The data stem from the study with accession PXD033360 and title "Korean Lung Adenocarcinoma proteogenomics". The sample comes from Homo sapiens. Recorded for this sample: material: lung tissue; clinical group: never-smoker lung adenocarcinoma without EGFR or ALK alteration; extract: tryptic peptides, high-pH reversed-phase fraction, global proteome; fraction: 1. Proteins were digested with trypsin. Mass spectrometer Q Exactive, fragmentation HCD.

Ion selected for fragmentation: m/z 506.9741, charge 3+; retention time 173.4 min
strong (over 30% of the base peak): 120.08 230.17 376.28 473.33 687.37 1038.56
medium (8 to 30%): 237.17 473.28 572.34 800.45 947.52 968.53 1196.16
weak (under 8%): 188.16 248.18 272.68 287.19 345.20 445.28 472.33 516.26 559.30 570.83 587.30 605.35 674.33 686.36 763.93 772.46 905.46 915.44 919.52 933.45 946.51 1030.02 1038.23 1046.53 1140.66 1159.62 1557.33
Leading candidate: (+229.16)-GWVDLFVPK(+229.16) - 99%
Elemental formula: C69[13C]8H117N13[15N]2O16
Matched intensity: 66%
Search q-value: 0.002
From protein: Thyroxine-binding globulin (SERPINA7, P05543)
Location: 299-307
Peak assignments: y(1) at 376.28, y(2) at 473.33, y(2)²⁺ at 237.17, b(1) at 287.19, b(3) at 572.34, b(4) at 687.37, b(5) at 800.45, b(6) at 947.52, a(2) at 445.28, a(5) at 772.46, a(6) at 919.52, immonium F at 120.08, tag ion at 230.17